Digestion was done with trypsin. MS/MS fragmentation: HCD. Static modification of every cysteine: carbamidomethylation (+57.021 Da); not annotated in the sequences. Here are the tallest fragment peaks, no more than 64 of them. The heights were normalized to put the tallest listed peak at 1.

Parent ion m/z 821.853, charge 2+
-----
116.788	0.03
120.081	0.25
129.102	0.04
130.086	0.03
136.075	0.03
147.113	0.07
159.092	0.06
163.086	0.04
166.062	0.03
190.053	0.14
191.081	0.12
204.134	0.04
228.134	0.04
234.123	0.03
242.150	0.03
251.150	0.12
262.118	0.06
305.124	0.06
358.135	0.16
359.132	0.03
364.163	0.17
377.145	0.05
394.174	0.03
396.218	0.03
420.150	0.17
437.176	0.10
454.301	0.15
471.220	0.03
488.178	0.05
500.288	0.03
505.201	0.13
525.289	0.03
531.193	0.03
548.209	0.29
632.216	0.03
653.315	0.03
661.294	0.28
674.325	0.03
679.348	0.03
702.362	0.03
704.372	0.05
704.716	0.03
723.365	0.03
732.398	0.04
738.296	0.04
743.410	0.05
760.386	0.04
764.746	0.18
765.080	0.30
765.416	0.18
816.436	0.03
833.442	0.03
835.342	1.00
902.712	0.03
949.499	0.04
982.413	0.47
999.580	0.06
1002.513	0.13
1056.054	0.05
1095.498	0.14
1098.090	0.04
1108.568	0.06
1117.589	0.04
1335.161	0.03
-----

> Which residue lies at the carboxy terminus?
K = lysine.

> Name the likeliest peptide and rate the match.
* (carb)-FNDQLFPCDVCGK (prob. 0.99)

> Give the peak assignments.
120.081 (imm(F)) | 129.102 (y1-18) | 130.086 (y1-17) | 147.113 (y1) | 163.086 (a1) | 191.081 (b1) | 204.134 (y2) | 242.150 (internal-QL) | 305.124 (b2) | 358.135 (internal-NDQ) | 364.163 (y3) | 420.150 (b3) | 471.220 (internal-NDQL) | 548.209 (b4) | 632.216 (internal-PCDVC) | 661.294 (b5) | 738.296 (y6) | 835.342 (y7) | 982.413 (y8) | 1095.498 (y9)

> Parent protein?
Zinc finger protein 827 (ZNF827, Q17R98), residues 812 to 824.

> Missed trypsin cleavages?
Zero.

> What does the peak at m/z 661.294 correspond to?
The ion observed at m/z 661.294 is b5. It represents the first 5 residues (FNDQL), charge 1+.